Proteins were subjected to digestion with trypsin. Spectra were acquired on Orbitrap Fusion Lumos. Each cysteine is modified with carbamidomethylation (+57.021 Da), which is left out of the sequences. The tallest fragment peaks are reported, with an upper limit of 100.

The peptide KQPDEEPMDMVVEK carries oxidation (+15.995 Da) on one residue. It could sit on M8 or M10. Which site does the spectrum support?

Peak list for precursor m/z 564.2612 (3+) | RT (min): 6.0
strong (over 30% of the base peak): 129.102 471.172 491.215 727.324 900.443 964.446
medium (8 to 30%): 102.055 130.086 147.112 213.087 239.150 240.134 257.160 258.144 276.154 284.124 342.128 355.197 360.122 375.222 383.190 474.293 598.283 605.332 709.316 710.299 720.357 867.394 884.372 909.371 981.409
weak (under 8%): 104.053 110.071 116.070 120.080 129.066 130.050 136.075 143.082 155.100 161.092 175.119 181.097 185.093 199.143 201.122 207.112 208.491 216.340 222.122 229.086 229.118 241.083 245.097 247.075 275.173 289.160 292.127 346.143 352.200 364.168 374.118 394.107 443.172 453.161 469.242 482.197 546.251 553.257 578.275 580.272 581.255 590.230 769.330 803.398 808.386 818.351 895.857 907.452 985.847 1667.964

The modification sits at M8, so the peptide is KQPDEEPM[+15.9949]DMVVEK. ion(s): y5 at 605.332 and y6 at 720.357 | fits: M8 | does not fit: M10.

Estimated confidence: firm, 99%
Peak identities:
102.055: immonium E
104.053: immonium M
120.080: b2-H2O^2+
129.102: y1-H2O
130.086: y1-NH3
147.112: y1
185.093: internal-PD-CO
199.143: internal-VV
201.122: internal-VE-CO
213.087: internal-PD
229.118: internal-VE
239.150: b2-H2O
240.134: b2-NH3
245.097: internal-PM[+15.9949]
247.075: internal-DM
257.160: b2
258.144: y2-H2O
276.154: y2
342.128: internal-PDE
346.143: internal-DMV
360.122: internal-PM[+15.9949]D
364.168: b6^2+
374.118: internal-DEE
375.222: y3
394.107: internal-M[+15.9949]DM
469.242: b4
471.172: internal-PDEE
474.293: y4
580.272: b5-H2O
581.255: b5-NH3
590.230: internal-PM[+15.9949]DMV
598.283: b5
605.332: y5
709.316: b6-H2O
710.299: b6-NH3
720.357: y6
727.324: b6
803.398: y7-CH4SO
867.394: y7
900.443: y8-CH4SO
964.446: y8